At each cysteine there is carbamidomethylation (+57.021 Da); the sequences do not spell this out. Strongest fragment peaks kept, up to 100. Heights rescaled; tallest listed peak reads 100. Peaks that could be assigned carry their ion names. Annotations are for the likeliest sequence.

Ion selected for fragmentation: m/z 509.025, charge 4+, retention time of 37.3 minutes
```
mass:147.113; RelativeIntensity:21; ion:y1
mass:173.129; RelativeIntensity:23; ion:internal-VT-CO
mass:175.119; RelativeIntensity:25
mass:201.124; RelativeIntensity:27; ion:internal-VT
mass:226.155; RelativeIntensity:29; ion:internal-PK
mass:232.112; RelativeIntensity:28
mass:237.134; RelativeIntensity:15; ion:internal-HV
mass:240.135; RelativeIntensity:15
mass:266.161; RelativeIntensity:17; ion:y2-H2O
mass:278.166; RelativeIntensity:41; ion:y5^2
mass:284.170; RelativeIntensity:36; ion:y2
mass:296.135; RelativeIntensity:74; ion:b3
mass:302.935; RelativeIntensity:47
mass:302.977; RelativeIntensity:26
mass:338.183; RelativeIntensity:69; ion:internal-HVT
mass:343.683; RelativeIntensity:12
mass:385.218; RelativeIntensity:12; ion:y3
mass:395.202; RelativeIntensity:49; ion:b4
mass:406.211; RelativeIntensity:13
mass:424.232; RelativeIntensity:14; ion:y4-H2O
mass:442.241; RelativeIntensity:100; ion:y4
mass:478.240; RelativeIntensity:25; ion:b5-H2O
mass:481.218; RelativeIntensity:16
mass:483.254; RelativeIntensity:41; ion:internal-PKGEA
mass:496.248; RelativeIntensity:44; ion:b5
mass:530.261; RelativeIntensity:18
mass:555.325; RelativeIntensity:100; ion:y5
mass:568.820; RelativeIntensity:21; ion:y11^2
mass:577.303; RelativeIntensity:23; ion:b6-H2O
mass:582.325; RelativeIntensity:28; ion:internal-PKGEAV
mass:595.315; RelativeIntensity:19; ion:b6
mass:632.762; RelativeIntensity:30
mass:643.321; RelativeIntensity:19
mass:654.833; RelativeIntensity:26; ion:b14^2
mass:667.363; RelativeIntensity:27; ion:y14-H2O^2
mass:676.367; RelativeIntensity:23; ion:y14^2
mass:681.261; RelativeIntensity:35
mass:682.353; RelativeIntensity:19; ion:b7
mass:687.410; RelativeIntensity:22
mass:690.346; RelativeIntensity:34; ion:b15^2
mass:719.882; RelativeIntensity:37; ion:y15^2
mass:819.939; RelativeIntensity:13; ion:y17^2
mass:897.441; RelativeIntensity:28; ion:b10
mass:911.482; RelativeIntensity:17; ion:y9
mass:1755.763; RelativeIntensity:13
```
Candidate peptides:
#1 SAHVTVSGGTPKGEAVLGTHK	99%
Modified residues: none | Calculated monoisotopic mass: 2032.0702 Da | Matched intensity: 77% | Cleavages seen: 14 of 20 | Species: Homo sapiens | Neutral mass: 2032.071 Da | Order not shown by the fragments: S1-H3, G8-T10, P11-K12, G13-E14

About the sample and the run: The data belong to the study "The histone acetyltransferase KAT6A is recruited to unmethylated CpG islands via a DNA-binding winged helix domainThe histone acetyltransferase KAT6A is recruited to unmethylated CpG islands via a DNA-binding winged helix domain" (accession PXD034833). Origin (species): Homo sapiens. Recorded for this sample: strain: HEK293; material: cells; extract: FLAG immunoprecipitation. The proteins were cleaved with trypsin. Mass spectrometer: Q Exactive HF. Fragmentation method: HCD.